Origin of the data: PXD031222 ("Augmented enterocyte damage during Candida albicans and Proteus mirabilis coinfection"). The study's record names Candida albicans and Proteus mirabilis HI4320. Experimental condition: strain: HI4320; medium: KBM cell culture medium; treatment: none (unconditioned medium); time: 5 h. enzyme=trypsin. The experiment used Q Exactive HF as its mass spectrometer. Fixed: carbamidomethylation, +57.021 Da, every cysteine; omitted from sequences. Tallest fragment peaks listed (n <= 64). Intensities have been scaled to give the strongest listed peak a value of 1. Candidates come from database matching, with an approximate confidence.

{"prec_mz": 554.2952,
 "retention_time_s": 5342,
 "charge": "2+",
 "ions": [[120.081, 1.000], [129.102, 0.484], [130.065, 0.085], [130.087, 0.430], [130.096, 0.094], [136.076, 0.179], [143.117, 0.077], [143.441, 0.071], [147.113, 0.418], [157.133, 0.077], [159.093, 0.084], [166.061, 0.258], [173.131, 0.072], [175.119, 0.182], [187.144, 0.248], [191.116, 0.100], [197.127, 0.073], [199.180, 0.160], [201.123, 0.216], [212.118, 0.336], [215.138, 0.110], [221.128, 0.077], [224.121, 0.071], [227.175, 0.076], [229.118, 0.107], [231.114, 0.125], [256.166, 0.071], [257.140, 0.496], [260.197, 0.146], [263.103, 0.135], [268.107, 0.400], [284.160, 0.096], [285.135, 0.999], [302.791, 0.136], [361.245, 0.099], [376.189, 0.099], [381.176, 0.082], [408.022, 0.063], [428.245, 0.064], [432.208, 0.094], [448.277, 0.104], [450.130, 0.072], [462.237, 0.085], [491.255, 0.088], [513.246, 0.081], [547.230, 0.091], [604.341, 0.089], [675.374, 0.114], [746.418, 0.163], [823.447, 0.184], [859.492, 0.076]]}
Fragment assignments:
147.11 y1 +K
260.20 y2 +L
361.25 y3 +T
448.28 y4 +S
285.14 b2 +FH
432.21 b3 +F
547.23 b4 +D
129.10 y1-H2O
130.09 y1-NH3
257.14 a2
187.14 internal TL-CO
197.13 internal TL-H2O
201.12 internal LS
215.14 internal TL
229.12 internal DL
263.10 internal FD
376.19 internal FDL
513.25 internal HFDL
120.08 immonium F
Best candidate: FHFDLSTLK
Posterior probability: 0.99
Chemical formula: C53H78N12O14
Calculated monoisotopic mass: 1106.5760 Da
Intensity explained: 58%
Bonds covered: 7 of 8
Protein match: Fimbrial usher protein (PMI0534, B4EV66)
Protein's organism: Proteus mirabilis
Neutral mass: 1106.576 Da
Residues the ladder does not order: F1-H2